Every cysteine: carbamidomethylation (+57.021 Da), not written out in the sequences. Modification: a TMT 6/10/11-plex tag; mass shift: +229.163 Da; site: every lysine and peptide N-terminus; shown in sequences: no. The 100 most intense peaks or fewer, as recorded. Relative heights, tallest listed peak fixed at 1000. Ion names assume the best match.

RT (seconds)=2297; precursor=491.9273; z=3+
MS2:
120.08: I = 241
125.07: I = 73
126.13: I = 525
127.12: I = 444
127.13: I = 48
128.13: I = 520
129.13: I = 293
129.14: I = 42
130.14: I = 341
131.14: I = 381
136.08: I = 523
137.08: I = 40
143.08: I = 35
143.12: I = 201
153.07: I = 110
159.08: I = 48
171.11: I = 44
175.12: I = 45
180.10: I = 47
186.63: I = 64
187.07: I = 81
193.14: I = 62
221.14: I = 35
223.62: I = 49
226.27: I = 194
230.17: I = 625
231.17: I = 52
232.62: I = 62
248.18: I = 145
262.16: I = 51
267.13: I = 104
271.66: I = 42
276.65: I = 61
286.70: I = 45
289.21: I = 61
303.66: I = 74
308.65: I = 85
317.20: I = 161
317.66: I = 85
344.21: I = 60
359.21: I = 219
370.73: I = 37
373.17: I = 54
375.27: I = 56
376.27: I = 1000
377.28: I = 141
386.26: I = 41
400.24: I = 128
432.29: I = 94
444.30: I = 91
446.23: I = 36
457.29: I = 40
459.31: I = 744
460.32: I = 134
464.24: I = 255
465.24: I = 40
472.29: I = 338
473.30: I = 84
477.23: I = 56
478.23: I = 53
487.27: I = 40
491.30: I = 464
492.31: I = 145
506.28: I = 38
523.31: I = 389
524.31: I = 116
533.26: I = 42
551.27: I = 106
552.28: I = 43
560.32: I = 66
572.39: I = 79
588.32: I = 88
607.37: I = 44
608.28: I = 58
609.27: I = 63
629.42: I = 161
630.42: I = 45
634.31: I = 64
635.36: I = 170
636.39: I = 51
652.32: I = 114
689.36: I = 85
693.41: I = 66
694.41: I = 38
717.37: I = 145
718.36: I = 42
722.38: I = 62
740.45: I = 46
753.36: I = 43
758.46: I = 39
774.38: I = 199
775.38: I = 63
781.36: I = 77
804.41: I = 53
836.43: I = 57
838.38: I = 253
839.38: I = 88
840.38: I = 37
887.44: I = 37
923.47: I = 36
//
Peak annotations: y(1) = 376.27, y(2)-CH4SO = 459.31, tag ion = 230.17, reporter = 126.13, reporter = 128.13, reporter = 127.12, y(2) = 523.31, reporter = 131.14, reporter = 130.14, reporter = 129.13, b(2) = 464.24, b(6) = 838.38, b(6)-CH4SO = 774.38, b(1) = 317.20, y(4)-CH4SO = 629.42, y(1) M+1 = 377.28, y(2)-CH4SO M+1 = 460.32, b(2)-CH4SO = 400.24, y(2) M+1 = 524.31, b(4) = 652.32, b(3) = 551.27, b(4)-CH4SO = 588.32, b(6) M+1 = 839.38, y(3)-CH4SO = 572.39, b(5) = 781.36, y(4) = 693.41, b(4)-H2O = 634.31, b(6)-CH4SO M+1 = 775.38, a(1) = 289.21, tag ion M+1 = 231.17, y(2)^2 = 262.16, y(3) = 636.39, reporter = 127.13, y(4)-CH4SO M+1 = 630.42, a(5) = 753.36, b(3)-H2O = 533.26, reporter = 129.14, b(3)-CH4SO = 487.27, b(2) M+1 = 465.24, y(5)-CH4SO = 758.46, y(2)-NH3 = 506.28, b(6) M+2 = 840.38
Candidates:
  SM[Oxidation]STEGLM[Oxidation]K	almost certain, 99%
Modifications: oxidation on M2 and oxidation on M8
Precursor error: -1.3 ppm
Cleavages seen: 8 of 8
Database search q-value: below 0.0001
Source protein: Citrate synthase, mitochondrial (CS, O75390)
Position in protein: 451-459
Protein's organism: Homo sapiens
Neutral mass: 1472.760 Da
Order not fixed by the main ion series: none

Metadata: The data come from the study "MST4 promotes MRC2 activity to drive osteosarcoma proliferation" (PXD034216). The sample originates from Homo sapiens. Sample details: strain: SaOS-2; material: osteosarcoma cells; tmt mix: MST4 overexpression and empty vector control, three replicates each. The proteins were cleaved with trypsin. For these measurements the instrument was Orbitrap Fusion and fragmentation was done by HCD.